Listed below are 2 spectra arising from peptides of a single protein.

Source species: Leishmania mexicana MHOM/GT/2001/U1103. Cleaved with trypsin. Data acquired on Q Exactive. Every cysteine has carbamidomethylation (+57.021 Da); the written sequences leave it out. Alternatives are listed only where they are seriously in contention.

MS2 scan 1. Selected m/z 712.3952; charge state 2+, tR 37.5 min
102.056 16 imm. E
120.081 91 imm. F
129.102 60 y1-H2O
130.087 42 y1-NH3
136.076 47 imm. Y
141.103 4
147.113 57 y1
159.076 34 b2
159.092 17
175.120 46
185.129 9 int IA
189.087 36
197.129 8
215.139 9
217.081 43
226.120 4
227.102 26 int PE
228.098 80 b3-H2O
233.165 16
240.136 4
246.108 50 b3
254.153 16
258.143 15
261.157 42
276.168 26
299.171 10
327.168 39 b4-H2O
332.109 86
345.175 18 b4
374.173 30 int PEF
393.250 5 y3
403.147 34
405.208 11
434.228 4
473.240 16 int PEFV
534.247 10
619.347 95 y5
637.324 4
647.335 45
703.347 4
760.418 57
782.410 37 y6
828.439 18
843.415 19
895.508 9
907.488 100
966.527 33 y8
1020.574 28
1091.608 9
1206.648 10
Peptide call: TGSVIALYPEFVK, very strong

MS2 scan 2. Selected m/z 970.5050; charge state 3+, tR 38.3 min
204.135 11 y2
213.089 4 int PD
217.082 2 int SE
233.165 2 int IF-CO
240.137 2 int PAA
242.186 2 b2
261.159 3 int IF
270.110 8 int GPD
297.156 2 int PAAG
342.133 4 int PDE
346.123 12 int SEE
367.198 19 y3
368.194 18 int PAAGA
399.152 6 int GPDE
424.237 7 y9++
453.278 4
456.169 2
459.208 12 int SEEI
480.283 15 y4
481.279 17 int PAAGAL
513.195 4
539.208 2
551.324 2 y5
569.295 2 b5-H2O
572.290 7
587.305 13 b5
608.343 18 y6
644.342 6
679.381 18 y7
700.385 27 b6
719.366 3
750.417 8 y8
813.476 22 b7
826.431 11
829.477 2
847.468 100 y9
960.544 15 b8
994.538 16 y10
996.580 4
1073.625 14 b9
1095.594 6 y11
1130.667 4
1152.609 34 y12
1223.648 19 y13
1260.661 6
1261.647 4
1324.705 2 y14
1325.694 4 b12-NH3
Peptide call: LKSEEIIFLGPDENTAGTFPAAGALYGK, very strong

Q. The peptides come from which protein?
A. NAD-specific glutamate dehydrogenase (LMXM_15_1010, E9AQA0).

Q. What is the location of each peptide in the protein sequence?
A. TGSVIALYPEFVK (380-392), LKSEEIIFLGPDENTAGTFPAAGALYGK (583-610).

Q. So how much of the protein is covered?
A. 4%, that is 41 of 1017 residues.